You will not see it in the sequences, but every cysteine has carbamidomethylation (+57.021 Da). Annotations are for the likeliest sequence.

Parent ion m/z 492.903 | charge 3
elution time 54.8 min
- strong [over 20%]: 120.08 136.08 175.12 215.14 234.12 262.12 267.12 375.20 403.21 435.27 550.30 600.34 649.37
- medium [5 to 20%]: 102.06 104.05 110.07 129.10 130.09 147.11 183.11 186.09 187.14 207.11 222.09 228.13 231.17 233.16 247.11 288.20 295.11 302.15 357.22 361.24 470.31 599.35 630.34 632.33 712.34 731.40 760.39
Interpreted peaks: 175.12 y1 | 288.20 y2 | 435.27 y3 | 550.30 y4 | 649.37 y5 | 295.11 b2 | 760.39 y6-NH3 | 267.12 a2 | 186.09 int GQ | 228.13 int QV | 262.12 int GFG | 104.05 immonium M | 120.08 immonium F | 136.08 immonium Y
Candidates, best first: {"MYSGFGGQVDFIR": "99%"}
Modifications: none | Chemical formula: C67H97N17O19S | Calculated mass: 1475.6867 Da | Matched intensity: 55% | Bonds covered: 6 of 12 | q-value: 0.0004 | Source protein: Acetyl-CoA hydrolase (PSYICH_LOCUS1176, A0A9P0CIF1) | Protein positions: 369-381 | Species: Psylliodes chrysocephalus | Observed mass: 1475.687 Da | Residues the ladder does not order: M1-Y2, S3-Q8

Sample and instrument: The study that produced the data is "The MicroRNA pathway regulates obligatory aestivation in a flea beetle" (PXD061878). Organism of origin: Psylliodes chrysocephalus. Sample details: material: whole body, adult females (pool of 4). The enzyme used for digestion was trypsin. MS instrument: Q Exactive | fragmentation: HCD.